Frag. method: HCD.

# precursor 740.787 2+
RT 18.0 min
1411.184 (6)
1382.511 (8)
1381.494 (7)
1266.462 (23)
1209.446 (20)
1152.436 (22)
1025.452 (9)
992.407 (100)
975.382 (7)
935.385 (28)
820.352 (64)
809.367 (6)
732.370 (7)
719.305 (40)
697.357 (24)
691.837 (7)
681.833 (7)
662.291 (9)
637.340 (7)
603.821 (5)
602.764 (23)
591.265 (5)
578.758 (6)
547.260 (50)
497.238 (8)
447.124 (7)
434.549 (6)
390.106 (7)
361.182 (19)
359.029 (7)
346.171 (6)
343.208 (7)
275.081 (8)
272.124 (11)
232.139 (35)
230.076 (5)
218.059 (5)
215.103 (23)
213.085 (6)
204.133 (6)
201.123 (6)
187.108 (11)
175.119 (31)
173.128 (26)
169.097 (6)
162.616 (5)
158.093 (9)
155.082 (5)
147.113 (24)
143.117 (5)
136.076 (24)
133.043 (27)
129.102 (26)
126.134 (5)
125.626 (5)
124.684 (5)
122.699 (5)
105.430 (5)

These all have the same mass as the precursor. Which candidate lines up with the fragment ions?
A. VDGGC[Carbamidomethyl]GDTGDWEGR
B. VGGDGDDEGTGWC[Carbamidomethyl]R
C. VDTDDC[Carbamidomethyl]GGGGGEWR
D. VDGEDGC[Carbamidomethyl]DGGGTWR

Candidate A, VDGGC[Carbamidomethyl]GDTGDWEGR.

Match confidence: high, 90%
Labelled peaks:
992.407  y9
820.352  y7
547.260  y4
719.305  y6
232.139  y2
175.119  y1
935.385  y8
133.043  imm(C(cam))
1266.462  y12
215.103  b2
1152.436  y10
1209.446  y11
361.182  y3
272.124  b3
187.108  a2
662.291  y5
158.093  y1-NH3
275.081  internal GGC[Carbamidomethyl]
390.106  internal DGGC[Carbamidomethyl]
1381.494  y13
975.382  y9-NH3
230.076  internal DGG
218.059  internal GC[Carbamidomethyl]